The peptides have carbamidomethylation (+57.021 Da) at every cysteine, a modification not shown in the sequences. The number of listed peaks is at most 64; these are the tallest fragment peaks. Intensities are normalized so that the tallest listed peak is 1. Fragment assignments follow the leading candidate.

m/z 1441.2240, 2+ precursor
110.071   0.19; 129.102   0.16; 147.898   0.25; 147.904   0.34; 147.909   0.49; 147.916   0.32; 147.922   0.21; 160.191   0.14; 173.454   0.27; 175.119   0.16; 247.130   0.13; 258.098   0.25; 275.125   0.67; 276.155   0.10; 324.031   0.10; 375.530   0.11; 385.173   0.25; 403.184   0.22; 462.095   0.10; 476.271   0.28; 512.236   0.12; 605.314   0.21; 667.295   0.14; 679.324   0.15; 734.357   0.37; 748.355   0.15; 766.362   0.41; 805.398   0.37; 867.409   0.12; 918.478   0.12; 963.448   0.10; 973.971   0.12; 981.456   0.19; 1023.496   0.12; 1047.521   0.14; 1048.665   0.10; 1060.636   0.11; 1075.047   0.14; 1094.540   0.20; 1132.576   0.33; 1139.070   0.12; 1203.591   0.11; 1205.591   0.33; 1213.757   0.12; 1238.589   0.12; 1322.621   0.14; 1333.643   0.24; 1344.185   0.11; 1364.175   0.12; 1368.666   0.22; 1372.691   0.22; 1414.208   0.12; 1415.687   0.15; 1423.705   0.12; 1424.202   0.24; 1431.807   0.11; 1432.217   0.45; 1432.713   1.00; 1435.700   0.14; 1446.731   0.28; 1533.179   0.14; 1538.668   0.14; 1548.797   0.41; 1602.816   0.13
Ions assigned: 110.071 [imm H] | 129.102 [y1-H2O] | 247.130 [a2] | 275.125 [b2] | 276.155 [y2] | 385.173 [b3-H2O] | 403.184 [b3] | 476.271 [y4] | 605.314 [y5] | 667.295 [b5] | 734.357 [y6] | 748.355 [b6-H2O] | 766.362 [b6] | 805.398 [y7] | 867.409 [b7] | 918.478 [y8] | 963.448 [b8-H2O] | 973.971 [b17-NH3++] | 981.456 [b8] | 1047.521 [y9] | 1094.540 [b9] | 1139.070 [b20++] | 1203.591 [b21++] | 1205.591 [y11] | 1238.589 [b22-NH3++] | 1322.621 [b11] | 1333.643 [y12] | 1364.175 [y24-NH3++] | 1372.691 [y24++] | 1432.217 [prec-H2O++] | 1432.713 [prec-NH3++] | 1435.700 [b12] | 1446.731 [y13] | 1548.797 [b13]
Candidate: HHQTYVTNLNNLIQGTELAEESLEK
How sure: very high
Lower-ranked matches: nothing close
PTMs: none
Molecular formula: C124H197N35O44
Calculated mass: 2880.4254 Da
Mass error: +2.8 ppm
Explained intensity: 61%
Cleavages seen: 19 of 24
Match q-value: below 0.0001
Protein's organism: Sulfurospirillum multivorans
Measured neutral mass: 2880.433 Da
Residues the ladder does not order: T4-Y5, G15-T16, S22-L23, E24-K25

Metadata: Species listed for the study: Sulfurospirillum multivorans and Sulfurospirillum cavolei NBRC 109482. Experimental condition: material: cells; extract: crude extract, short SDS gel cleanup. Proteins were digested with trypsin. For these measurements the instrument was Orbitrap Fusion and fragmentation was done by HCD.